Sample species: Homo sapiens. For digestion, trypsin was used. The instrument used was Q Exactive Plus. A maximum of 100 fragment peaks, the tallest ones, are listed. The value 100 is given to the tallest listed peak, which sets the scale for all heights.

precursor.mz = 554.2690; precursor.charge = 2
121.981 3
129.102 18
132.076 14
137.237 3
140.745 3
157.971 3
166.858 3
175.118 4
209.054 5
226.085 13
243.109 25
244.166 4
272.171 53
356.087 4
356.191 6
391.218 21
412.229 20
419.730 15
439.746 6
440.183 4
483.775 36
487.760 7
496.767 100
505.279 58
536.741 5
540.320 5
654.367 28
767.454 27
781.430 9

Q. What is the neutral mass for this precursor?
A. The m/z less the proton mass (1.00728), all multiplied by 2, is 1106.523 Da.

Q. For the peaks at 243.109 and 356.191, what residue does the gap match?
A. Difference 113.082, in line with leucine or isoleucine (L/I) (residue mass 113.084).

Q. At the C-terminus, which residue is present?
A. It is arginine (R).

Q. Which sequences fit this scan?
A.
- NQINKAS(+79.97)PR: 99%

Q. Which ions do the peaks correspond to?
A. y1 at 175.118, b2-NH3 at 226.085, b2 at 243.109, y2 at 272.171, b3 at 356.191, y4-H3PO4 at 412.229, precursor-H3PO4^2 at 505.279, y5-H3PO4 at 540.320, y6-H3PO4 at 654.367, y7-H3PO4 at 767.454

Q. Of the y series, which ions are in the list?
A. y1 and y2.

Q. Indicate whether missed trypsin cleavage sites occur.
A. n = 1; after K5.

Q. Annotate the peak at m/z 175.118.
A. The peak at m/z 175.118 belongs to y1, i.e. the last residue (R), charge 1+.

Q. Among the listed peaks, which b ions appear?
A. b2 and b3.